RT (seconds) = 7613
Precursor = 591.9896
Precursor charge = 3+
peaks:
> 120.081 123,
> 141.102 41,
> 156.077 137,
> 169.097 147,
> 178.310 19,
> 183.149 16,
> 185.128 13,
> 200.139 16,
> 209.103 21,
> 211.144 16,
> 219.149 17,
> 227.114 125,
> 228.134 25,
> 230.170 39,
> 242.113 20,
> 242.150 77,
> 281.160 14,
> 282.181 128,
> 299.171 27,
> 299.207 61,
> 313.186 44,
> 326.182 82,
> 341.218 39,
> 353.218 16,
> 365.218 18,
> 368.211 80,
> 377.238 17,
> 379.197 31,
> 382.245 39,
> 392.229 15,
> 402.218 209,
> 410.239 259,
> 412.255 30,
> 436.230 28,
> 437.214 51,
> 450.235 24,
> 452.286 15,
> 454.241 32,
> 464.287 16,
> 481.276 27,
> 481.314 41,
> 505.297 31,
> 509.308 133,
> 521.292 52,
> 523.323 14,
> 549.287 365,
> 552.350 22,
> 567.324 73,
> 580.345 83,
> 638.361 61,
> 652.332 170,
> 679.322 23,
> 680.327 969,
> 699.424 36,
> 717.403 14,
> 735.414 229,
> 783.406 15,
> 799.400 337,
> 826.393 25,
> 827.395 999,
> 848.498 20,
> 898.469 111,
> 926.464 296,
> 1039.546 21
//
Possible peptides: {"(tmt)-GDFMFVIPALQVAH": "99%"}
Theoretical neutral mass: 1772.9487 Da | Bonds covered: 12 of 13 | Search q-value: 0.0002 | Precursor neutral mass: 1772.947 Da
Interpreted peaks:
827.395: b5
680.327: b4
549.287: b3
799.400: a5
926.464: b6
410.239: int PALQ
735.414: y7
402.218: b2
652.332: a4
169.097: int PA
156.077: y1
509.308: int PALQV
282.181: int IPA
227.114: y2
120.081: Imm-F
898.469: a6
580.345: int PALQVA
326.182: y3
368.211: y7++
242.150: int LQ
567.324: y5
638.361: y6
521.292: a3
437.214: y4-NH3
313.186: int ALQ
141.102: int PA-CO
341.218: int LQV
230.170: tag ion
454.241: y4
412.255: int ALQV
436.230: y4-H2O
299.171: int QVA
228.134: int QV
209.103: y2-H2O
1039.546: b7
848.498: y8
200.139: int QV-CO
211.144: int IP
183.149: int IP-CO
185.128: int AL

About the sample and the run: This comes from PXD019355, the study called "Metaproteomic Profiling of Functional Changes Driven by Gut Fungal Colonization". The sample under study is from Mus musculus. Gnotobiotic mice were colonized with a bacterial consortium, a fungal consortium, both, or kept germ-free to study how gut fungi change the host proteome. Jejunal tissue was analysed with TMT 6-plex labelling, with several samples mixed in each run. The sample: material: jejunal tissue. Digestion of the proteins employed trypsin. Acquisition details: instrument Orbitrap Fusion Lumos, fragmentation HCD.